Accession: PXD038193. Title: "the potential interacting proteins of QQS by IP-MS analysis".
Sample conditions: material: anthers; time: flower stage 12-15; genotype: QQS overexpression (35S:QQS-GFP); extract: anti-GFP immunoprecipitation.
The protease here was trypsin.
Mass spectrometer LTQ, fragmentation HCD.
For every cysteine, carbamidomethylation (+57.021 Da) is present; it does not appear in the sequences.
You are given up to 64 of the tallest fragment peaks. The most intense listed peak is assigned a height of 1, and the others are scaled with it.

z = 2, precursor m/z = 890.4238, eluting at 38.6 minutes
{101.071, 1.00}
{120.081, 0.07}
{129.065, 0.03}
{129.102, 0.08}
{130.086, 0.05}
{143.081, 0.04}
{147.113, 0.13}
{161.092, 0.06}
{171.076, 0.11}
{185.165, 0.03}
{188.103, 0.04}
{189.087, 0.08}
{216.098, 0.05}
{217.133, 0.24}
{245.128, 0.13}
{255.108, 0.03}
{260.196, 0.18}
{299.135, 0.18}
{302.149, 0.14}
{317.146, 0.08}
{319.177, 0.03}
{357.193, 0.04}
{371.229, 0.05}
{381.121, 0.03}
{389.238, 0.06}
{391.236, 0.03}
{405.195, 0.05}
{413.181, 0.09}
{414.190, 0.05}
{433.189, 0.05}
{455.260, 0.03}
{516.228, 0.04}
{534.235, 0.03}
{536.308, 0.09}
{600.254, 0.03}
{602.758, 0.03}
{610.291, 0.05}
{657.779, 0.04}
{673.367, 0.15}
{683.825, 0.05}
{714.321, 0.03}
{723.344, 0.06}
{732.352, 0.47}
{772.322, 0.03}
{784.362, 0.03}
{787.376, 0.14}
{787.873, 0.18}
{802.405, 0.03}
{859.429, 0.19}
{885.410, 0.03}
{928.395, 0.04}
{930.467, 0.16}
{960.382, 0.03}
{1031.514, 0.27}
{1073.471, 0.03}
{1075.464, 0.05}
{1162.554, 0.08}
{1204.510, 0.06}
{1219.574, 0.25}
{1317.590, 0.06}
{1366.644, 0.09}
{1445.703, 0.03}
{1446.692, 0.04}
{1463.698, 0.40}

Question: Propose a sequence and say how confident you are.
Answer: TSQPFGMTAGEHFELK
P(correct): 0.99

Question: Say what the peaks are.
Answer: {"y(1)": 147.113, "y(2)": 260.196, "y(3)": 389.238, "y(4)": 536.308, "y(5)": 673.367, "y(6)": 802.405, "y(7)": 859.429, "y(8)": 930.467, "y(9)": 1031.514, "y(10)": 1162.554, "y(11)": 1219.574, "y(11)++": 610.291, "y(12)": 1366.644, "y(12)++": 683.825, "y(13)": 1463.698, "y(13)++": 732.352, "b(2)": 189.087, "b(3)": 317.146, "y(1)-H2O": 129.102, "y(1)-NH3": 130.086, "y(3)-H2O": 371.229, "y(13)-H2O++": 723.344, "y(14)-H2O++": 787.376, "y(14)-NH3++": 787.873, "b(2)-H2O": 171.076, "b(3)-H2O": 299.135, "a(2)": 161.092, "int(AG)": 129.065, "int(SQ-CO)": 188.103, "int(SQ)": 216.098, "int(PF-CO)": 217.133, "int(PF)": 245.128, "int(PFG)": 302.149, "int(PFGM)": 433.189, "int(PFGMT)": 534.235, "imm Q": 101.071, "imm F": 120.081}